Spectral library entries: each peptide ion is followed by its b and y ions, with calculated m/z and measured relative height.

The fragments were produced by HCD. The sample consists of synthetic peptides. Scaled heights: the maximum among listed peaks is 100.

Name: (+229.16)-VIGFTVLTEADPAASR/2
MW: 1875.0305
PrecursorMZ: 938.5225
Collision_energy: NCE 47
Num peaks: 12
175.119 28 y1
262.151 5 y2
329.239 55 b1
333.188 4 y3
404.225 3 y4
442.323 15 b2
499.344 19 b3
501.278 100 y5
646.413 11 b4
747.460 10 b5
846.529 4 b6
959.613 1 b7

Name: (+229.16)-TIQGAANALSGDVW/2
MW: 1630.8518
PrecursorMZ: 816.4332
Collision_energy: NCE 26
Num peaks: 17
205.097 35 y1
304.166 48 y2
444.302 17 b2
476.214 4 y4
563.246 17 y5
572.361 30 b3
629.382 4 b4
676.330 9 y6
700.419 48 b5
771.456 61 b6
885.499 43 b7
956.536 100 b8
1069.620 74 b9
1156.652 22 b10
1213.674 4 b11
1328.701 39 b12
1427.769 4 b13

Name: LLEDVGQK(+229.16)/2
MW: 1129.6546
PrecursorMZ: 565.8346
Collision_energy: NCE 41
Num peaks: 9
227.175 33 b2
356.218 2 b3
376.276 81 y1
471.245 6 b4
504.334 50 y2
561.356 100 y3
660.424 29 y4
775.451 21 y5
904.494 16 y6

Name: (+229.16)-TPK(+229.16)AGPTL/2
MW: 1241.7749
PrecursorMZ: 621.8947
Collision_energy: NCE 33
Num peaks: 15
233.150 2 y2
330.202 11 y3
331.218 100 b1
387.224 3 y4
428.786 34 b4++
456.789 25 y7++
457.297 51 b5++
458.261 1 y5
505.824 6 b6++
556.347 60 b7++
785.529 2 b3
815.519 2 y6
856.566 3 b4
912.572 60 y7
913.587 28 b5

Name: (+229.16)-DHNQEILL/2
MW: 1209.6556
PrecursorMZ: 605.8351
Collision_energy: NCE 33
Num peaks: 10
245.186 4 y2
362.682 22 b4++
427.204 100 b5++
482.256 3 b2
483.746 22 b6++
540.288 2 b7++
596.299 2 b3
724.358 1 b4
853.400 4 b5
966.484 2 b6

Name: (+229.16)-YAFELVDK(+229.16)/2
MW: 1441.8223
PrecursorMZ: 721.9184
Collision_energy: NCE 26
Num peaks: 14
376.276 100 y1
393.234 34 b1
464.271 31 b2
491.303 28 y2
590.371 22 y3
611.339 20 b3
703.455 28 y4
740.382 29 b4
832.498 17 y5
853.466 23 b5
952.534 19 b6
979.566 23 y6
1050.603 32 y7
1067.561 62 b7

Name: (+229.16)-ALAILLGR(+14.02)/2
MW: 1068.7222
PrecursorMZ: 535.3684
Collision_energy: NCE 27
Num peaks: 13
189.135 95 y1
246.156 13 y2
301.207 100 b1
359.240 14 y3
414.291 31 b2
472.324 10 y4
485.328 40 b3
585.408 11 y5
598.413 38 b4
711.497 25 b5
769.529 13 y7
824.581 9 b6
881.602 13 b7